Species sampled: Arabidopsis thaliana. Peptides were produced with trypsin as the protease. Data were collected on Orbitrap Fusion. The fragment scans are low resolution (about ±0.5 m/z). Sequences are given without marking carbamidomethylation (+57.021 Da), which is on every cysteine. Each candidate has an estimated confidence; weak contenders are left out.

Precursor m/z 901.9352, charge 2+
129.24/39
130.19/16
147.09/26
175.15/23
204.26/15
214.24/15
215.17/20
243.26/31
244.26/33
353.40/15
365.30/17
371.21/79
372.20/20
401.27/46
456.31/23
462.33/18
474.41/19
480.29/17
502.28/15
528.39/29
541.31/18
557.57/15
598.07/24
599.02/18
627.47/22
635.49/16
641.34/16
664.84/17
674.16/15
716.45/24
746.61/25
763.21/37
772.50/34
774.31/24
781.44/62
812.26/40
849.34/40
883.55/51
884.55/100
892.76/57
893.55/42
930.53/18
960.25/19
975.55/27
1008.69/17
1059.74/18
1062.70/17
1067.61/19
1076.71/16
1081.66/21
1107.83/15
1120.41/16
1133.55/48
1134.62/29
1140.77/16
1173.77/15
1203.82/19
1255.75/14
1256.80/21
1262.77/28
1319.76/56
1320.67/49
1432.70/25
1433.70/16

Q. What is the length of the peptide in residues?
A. It has 16 residues.

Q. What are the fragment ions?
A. 129.24 = y1-H2O, 147.09 = y1, 215.17 = a2, 243.26 = b2, 353.40 = b3-H2O, 365.30 = y3, 371.21 = b3, 372.20 = b3 isotope, 456.31 = a4, 528.39 = y4, 541.31 = b5, 627.47 = y5, 812.26 = y7, 892.76 = precursor-H2O 2+, 975.55 = y8, 1076.71 = y9, 1133.55 = y10, 1134.62 = y10 isotope, 1262.77 = y11, 1319.76 = y12, 1320.67 = y12 isotope, 1432.70 = y13, 1433.70 = y13 isotope

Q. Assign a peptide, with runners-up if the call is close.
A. LEQIGEGTYGQVYM[Oxidation]AK
Match probability: 0.99

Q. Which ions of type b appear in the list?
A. b2, b3 and b5.